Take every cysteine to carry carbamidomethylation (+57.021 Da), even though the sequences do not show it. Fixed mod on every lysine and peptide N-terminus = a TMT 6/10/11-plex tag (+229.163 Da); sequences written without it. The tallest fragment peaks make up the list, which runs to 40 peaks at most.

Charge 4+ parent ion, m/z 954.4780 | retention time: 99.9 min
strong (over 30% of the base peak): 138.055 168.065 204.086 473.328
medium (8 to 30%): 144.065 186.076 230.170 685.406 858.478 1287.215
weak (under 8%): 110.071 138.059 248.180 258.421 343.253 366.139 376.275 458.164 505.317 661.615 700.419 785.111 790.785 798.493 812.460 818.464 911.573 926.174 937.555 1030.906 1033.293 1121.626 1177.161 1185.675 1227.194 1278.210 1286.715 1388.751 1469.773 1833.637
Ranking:
  LINKFNSSSSSLEEK, glycosylated (about 1445 Da of glycan, composition uncertain) (prob. 90%)
Peak identities: {"y1": 376.275, "y2": 505.317, "b1": 343.253, "b11^2": 812.460, "ox HexNAc fragment": 138.055, "ox HexNAc fragment": 144.065, "ox HexNAc-2H2O": 168.065, "ox HexNAc-H2O": 186.076, "ox HexNAc": 204.086, "ox HexHexNAc": 366.139, "Y0^3": 790.785, "Y1^3": 858.478, "Y2^3": 926.174, "Y0^2": 1185.675, "Y1^2": 1287.215, "Y2^2": 1388.751, "Y3^2": 1469.773, "tag ion": 230.170}

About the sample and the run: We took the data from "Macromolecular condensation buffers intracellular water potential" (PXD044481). Source species: Mus musculus. Digestion: trypsin. Acquired on Q Exactive with HCD.